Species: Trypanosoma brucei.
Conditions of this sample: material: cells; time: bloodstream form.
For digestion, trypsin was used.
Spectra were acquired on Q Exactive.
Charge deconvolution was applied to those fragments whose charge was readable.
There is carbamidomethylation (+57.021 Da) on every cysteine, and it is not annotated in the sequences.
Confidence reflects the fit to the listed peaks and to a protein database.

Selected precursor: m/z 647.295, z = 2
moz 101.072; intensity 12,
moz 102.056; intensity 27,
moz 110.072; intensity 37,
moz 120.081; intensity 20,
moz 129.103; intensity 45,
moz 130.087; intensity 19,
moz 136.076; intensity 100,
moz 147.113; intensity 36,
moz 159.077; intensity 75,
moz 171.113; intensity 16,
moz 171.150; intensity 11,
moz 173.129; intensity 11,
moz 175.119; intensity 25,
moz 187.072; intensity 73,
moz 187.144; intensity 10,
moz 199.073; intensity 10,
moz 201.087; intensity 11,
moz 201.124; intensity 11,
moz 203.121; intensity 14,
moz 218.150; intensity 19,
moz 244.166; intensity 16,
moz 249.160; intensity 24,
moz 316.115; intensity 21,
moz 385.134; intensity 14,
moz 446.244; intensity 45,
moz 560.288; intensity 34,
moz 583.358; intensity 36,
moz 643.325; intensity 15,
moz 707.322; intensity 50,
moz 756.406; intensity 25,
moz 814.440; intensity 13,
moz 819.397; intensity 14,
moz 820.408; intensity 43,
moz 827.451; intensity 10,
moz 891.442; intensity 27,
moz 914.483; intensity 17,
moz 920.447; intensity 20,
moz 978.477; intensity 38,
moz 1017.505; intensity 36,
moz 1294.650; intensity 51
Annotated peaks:
y1: 147.113
y2: 218.150
y4: 446.244
y5: 560.288
y6: 707.322
y7: 820.408
y8: 891.442
y9: 978.477
b2: 187.072
b3: 316.115
y1-H2O: 129.103
y1-NH3: 130.087
y2-NH3: 201.124
y6-CH4SO: 643.325
y7-CH4SO: 756.406
y8-CH4SO: 827.451
y9-CH4SO: 914.483
b4-H2O: 385.134
a2: 159.077
AE internal: 201.087
E immonium: 102.056
First choice: DAESAIM(+15.99)NPMAK
Probability: 99%
Calculated monoisotopic mass: 1292.5741 Da
Intensity explained: 58%
Cleavages seen: 9 of 11
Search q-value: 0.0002
From protein: Clathrin heavy chain (Tb10.70.0830, Q38B01)
Taxon: Trypanosoma brucei
Observed mass: 1292.575 Da
Stretches of unproven order: D1-A2, P9-M10